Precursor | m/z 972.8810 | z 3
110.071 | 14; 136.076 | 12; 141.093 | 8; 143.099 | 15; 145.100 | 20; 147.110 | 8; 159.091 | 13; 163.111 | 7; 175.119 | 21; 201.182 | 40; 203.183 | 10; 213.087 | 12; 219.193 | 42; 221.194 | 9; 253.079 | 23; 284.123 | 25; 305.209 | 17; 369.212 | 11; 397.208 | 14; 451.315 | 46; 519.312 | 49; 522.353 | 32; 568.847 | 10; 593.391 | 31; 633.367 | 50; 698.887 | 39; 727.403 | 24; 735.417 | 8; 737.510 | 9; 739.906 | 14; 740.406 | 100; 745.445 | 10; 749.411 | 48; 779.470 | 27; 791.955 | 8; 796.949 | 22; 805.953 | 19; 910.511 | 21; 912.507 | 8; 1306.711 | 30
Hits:
1) [+304.2054]-K[+304.2054]QGDVEMTIPDAIMWAAK[+304.2054] - fairly confident, 90%
Modified residues: an iTRAQ 8-plex tag on the N-terminus, an iTRAQ 8-plex tag on K1 and an iTRAQ 8-plex tag on K18
Formula: C109[13C]21H214N31[15N]3O36S2
Monoisotopic mass: 2915.6017 Da
Error: +6.7 ppm
Explained intensity: 65%
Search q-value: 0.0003
Protein match: Receptor expression-enhancing protein (C7M84_005694, A0A423TGZ0)
Labelled peaks:
y1: 451.315
y2: 522.353
y3: 593.391
y4: 779.470
y5: 910.511
y9: 1306.711
b1: 737.510
b4++: 519.312
b5++: 568.847
b6++: 633.367
b7++: 698.887
b8++: 749.411
b9++: 805.953
b8-H2O++: 740.406
b9-H2O++: 796.949
int PD: 213.087
int PDA: 284.123
int IPDA: 397.208
imm(W): 159.091

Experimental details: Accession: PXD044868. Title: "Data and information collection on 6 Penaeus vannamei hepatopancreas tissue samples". Sample: Penaeus vannamei. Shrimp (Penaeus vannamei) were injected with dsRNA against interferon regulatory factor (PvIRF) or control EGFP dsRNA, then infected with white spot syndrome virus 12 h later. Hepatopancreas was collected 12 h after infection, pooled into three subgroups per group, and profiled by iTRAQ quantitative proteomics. Conditions of this sample: material: hepatopancreas; treatment: white spot syndrome virus infection; time: 12 h post infection. The digest was prepared with trypsin. Data acquired on Q Exactive HF.